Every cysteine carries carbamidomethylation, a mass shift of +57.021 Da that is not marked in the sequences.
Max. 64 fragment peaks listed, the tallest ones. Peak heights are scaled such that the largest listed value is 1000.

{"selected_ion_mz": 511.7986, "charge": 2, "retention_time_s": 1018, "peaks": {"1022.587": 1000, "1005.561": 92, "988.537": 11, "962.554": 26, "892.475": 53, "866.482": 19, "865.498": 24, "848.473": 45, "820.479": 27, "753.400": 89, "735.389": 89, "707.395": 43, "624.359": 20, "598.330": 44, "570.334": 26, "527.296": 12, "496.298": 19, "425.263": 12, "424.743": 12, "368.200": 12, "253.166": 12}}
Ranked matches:
  LREQAHLR, very strong
Formula: C43H75N17O12 | Precursor mass error: +4.4 ppm | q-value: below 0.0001 | Precursor neutral mass: 1021.583 Da
Assignments: 253.166 (b2-17); 368.200 (b6^2); 424.743 (b7^2); 425.263 (y3); 496.298 (y4); 527.296 (b4); 570.334 (a5); 598.330 (b5); 624.359 (y5); 707.395 (a6); 735.389 (b6); 753.400 (y6); 820.479 (a7); 848.473 (b7); 892.475 (y7-17); 1022.587 (prec)

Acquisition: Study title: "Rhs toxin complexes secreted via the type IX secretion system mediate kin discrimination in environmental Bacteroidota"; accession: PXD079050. Sample from Chryseobacterium nematophagum. Sample details: material: culture supernatant (secreted proteins); time: overnight culture; extract: TCA precipitation. The sample was digested using trypsin. Spectrometer: timsTOF HT.